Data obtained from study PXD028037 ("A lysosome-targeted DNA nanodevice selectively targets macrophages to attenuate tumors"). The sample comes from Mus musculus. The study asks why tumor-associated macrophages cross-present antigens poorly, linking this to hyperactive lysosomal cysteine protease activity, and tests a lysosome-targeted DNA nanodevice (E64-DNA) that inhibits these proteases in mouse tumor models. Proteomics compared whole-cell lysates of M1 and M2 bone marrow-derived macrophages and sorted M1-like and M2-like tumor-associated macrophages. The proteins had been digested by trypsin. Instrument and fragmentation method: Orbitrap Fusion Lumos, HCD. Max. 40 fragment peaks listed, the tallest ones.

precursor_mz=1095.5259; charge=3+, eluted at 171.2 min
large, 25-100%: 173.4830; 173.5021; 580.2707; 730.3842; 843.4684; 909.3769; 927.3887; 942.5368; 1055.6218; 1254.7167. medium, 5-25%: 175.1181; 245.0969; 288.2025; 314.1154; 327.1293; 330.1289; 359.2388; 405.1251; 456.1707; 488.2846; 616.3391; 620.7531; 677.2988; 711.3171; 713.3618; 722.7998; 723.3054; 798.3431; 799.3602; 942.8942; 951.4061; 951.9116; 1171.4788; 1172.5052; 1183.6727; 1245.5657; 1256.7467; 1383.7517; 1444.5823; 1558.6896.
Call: [Acetyl]-ASEIHMSEPM[Oxidation]C[Carbamidomethyl]LIENTEAQLVINQEALR [secure, 99%]
PTMs: acetylation on the N-terminus, oxidation on M10 and carbamidomethylation on C11
Calculated mass: 3283.5523 Da
Bond coverage: 19 of 27
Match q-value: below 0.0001
Precursor neutral mass: 3283.556 Da
Marked peaks: y1+ = 175.1181, internal-PM[Oxidation] = 245.0969, y2+ = 288.2025, b3+ = 330.1289, y3+ = 359.2388, internal-PM[Oxidation]C[Carbamidomethyl] = 405.1251, y4+ = 488.2846, b5+ = 580.2707, y5+ = 616.3391, b6+ = 711.3171, y6-NH3+ = 713.3618, b12++ = 722.7998, b12++ 13C = 723.3054, y6+ = 730.3842, b7+ = 798.3431, y7+ = 843.4684, b8-H2O+ = 909.3769, b8+ = 927.3887, y8+ = 942.5368, b16-NH3++ = 942.8942, b16++ = 951.4061, b16++ 13C = 951.9116, y9+ = 1055.6218, b10+ = 1171.4788, y10+ = 1183.6727, y11+ = 1254.7167, y12+ = 1383.7517, b12+ = 1444.5823